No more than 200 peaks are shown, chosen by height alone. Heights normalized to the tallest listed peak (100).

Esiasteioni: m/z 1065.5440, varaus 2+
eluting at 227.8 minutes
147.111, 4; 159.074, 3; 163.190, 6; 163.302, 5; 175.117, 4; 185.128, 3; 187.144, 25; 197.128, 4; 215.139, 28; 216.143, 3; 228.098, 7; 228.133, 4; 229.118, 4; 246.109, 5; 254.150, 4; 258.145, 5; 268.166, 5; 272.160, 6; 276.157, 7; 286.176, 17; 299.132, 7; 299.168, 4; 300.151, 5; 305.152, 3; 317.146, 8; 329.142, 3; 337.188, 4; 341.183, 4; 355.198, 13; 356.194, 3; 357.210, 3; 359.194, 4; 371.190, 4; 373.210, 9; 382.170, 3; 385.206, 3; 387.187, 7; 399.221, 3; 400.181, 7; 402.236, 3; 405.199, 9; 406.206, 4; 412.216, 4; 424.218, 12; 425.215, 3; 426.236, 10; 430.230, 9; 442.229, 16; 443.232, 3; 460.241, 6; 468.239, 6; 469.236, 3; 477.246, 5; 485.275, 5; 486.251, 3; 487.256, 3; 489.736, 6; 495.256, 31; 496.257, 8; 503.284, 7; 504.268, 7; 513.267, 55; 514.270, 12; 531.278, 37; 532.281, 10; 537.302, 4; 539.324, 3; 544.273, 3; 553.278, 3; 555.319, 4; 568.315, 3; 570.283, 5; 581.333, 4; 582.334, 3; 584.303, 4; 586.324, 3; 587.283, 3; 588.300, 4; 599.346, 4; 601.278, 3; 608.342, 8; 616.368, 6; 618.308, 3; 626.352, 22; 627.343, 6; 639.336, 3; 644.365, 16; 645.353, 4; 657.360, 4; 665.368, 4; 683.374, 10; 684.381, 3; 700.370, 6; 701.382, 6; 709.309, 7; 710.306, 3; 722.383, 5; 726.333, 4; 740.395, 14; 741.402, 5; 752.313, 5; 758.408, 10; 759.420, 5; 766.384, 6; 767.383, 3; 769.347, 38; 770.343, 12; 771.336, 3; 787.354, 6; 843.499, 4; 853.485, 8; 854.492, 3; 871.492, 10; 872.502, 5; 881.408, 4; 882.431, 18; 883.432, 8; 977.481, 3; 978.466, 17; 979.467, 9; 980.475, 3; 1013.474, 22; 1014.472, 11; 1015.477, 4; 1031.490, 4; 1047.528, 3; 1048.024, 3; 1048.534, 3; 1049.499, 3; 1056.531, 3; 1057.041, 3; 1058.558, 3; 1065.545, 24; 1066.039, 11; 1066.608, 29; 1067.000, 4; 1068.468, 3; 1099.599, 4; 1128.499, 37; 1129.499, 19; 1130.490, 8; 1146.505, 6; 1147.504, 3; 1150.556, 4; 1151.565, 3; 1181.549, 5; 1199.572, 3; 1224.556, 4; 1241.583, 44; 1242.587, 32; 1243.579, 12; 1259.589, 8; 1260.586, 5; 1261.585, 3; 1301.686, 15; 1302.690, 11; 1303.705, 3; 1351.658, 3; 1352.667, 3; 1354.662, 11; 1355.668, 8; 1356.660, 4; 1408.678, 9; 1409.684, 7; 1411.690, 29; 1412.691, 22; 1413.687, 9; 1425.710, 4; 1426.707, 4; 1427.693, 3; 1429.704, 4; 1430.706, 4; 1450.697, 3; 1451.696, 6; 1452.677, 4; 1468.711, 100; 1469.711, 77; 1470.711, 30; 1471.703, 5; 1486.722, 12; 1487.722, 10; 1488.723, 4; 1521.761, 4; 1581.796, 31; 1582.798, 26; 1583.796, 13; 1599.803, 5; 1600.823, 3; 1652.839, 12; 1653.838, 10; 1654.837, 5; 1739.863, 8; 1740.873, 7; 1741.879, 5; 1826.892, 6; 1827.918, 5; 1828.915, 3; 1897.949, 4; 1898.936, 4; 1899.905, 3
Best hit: TLASSAIGGILDM(ox)IH(ox)NVEEK - 70%; else another sequence or form - 30%
Measured neutral mass: 2129.073 Da
Fragment annotation: 1468.711 y13-H2O, 1469.711 y13-H2O isotope, 513.267 b6-H2O, 1241.583 y10-H2O, 1128.499 y9-H2O, 531.278 b6, 1242.587 y10-H2O isotope, 1581.796 y14-H2O, 1470.711 y13-H2O 2nd isotope, 1411.690 y12-H2O, 215.139 b2, 1582.798 y14-H2O isotope, 187.144 a2, 1065.545 precursor 2+, 626.352 b7-H2O, 1013.474 y8-H2O, 1412.691 y12-H2O isotope, 1129.499 y9-H2O isotope, 286.176 b3, 442.229 b5-H2O, 644.365 b7, 740.395 b9-H2O, 1583.796 y14-H2O 2nd isotope, 355.198 b4-H2O, 1243.579 y10-H2O 2nd isotope, 1486.722 y13, 514.270 b6-H2O isotope, 1652.839 y15-H2O, 1066.039 precursor 2+ isotope, 1354.662 y11-H2O, 1014.472 y8-H2O isotope, 758.408 b9, 683.374 b8-H2O, 532.281 b6 isotope, 871.492 b10, 1653.838 y15-H2O isotope, 1487.722 y13 isotope, 1413.687 y12-H2O 2nd isotope, 373.210 b4, 405.199 y3, 1259.589 y10, 853.485 b10-H2O, 1739.863 y16-H2O, 1355.668 y11-H2O isotope, 317.146 int. ASSA, 504.268 y4, 503.284 a6, 1740.873 y16-H2O isotope, 228.098 int. ASS-H2O, 387.187 y3-H2O, 276.157 y2, 1826.892 y17-H2O, 1146.505 y9, 460.241 b5, 272.160 int. LAS, 616.368 a7, 701.382 b8, 1471.703 y13-H2O 3rd isotope, 741.402 b9-H2O isotope, 1599.803 y14, 258.145 y2-H2O, 1260.586 y10 isotope, 268.166 b3-H2O, 1741.879 y16-H2O 2nd isotope, 246.109 int. ASS, 1654.837 y15-H2O 2nd isotope, 872.502 b10 isotope, 1015.477 y8-H2O 2nd isotope, 1429.704 y12, 1099.599 b12, 843.499 a10, 254.150 int. LAS-H2O, 1488.723 y13 2nd isotope, 1897.949 y18-H2O, 1430.706 y12 isotope, 147.111 y1, 359.194 int. LASS, 1031.490 y8, 229.118 int. LD, 197.128 b2-H2O, 228.133 int. IGG, 854.492 b10-H2O isotope, 486.251 y4-H2O, 1056.531 precursor-H2O 2+, 684.381 b8-H2O isotope, 216.143 b2 isotope, 1147.504 y9 isotope, 1057.041 precursor-H2O 2+ isotope, 601.278 y5-NH3, 399.221 int. GILD, 443.232 b5-H2O isotope, 185.128 int. LA, 1261.585 y10 2nd isotope, 618.308 y5

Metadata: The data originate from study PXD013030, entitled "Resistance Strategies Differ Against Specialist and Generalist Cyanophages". Recorded for this sample: organism: Synechococcus; treatment: cyanophage infection. Digest: trypsin. The measurements used Q Exactive as the mass spectrometer and HCD for fragmentation.